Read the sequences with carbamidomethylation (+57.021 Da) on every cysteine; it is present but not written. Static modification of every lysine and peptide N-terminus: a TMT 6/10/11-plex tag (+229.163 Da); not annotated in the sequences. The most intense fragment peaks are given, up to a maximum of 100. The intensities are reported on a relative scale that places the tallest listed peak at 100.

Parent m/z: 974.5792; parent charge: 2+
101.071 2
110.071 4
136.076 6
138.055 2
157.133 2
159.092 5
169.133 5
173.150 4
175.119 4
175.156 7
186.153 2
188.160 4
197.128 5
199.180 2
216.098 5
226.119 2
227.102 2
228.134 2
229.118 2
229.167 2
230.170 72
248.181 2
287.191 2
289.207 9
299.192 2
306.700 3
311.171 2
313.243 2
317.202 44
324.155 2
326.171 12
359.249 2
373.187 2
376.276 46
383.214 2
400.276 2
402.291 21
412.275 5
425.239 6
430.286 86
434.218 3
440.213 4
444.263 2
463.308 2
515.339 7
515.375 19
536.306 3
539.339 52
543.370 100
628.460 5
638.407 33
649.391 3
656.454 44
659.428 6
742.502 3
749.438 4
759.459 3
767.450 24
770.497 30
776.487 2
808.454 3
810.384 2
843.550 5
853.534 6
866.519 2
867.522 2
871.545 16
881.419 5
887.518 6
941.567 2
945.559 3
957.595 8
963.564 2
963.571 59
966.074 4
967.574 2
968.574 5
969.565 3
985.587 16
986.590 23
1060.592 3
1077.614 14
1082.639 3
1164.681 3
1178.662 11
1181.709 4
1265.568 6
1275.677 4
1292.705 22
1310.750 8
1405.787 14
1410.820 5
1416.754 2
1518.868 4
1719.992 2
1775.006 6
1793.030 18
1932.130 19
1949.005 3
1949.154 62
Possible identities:
  SLIINTNPVEVYK (firm, 99%)
Modified residues: only the fixed ones
Chemical formula: C84[13C]8H152N18[15N]2O25
Calculated monoisotopic mass: 1947.1447 Da
Error: -0.4 ppm
Cleavages seen: 12 of 12
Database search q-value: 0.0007
Protein: Ras GTPase-activating-like protein IQGAP2 (IQGAP2, Q13576)
Protein positions: 997-1009
Neutral mass: 1947.144 Da
Order not fixed by the main ion series: none
What each peak is: b3 = 543.370, b2 = 430.286, whole tag = 230.170, y6 = 963.571, y2 = 539.339, y1 = 376.276, b4 = 656.454, b1 = 317.202, y3 = 638.407, b5 = 770.497, y4 = 767.450, y9 = 1292.705, a2 = 402.291, a3 = 515.375, b6 = 871.545, b7 = 985.587, y7 = 1077.614, y10 = 1405.787, internal PVE = 326.171, y8 = 1178.662, a1 = 289.207, b10 = 1310.750, a7 = 957.595, internal PVEV = 425.239, immonium Y = 136.076, b6-H2O = 853.534, internal PV-CO = 169.133, a6 = 843.550, b2-H2O = 412.275, internal NT = 216.098, a4 = 628.460, internal PV = 197.128, parent-NH3++ = 966.074, y4-H2O = 749.438, b9 = 1181.709, y9-NH3 = 1275.677, internal NPVE = 440.213, y11 = 1518.868, b8 = 1082.639, a5 = 742.502, y7-NH3 = 1060.592, b9-NH3 = 1164.681, y6-H2O = 945.559, internal NPV = 311.171, b7-H2O = 967.574, y5 = 866.519, internal IN = 228.134, y1-NH3 = 359.249, internal VE = 229.118

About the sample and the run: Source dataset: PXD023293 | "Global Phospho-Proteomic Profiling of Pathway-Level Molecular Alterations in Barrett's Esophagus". The sample analysed here came from Homo sapiens. Experimental condition: material: esophageal biopsy; multiplexed: Barrett's esophagus, paired adjacent normal and non-Barrett's control biopsies. Digest: trypsin. Measured on Q Exactive HF-X. Peaks come from MaxQuant's processed lists, in which most multiply charged fragments are given as 1+.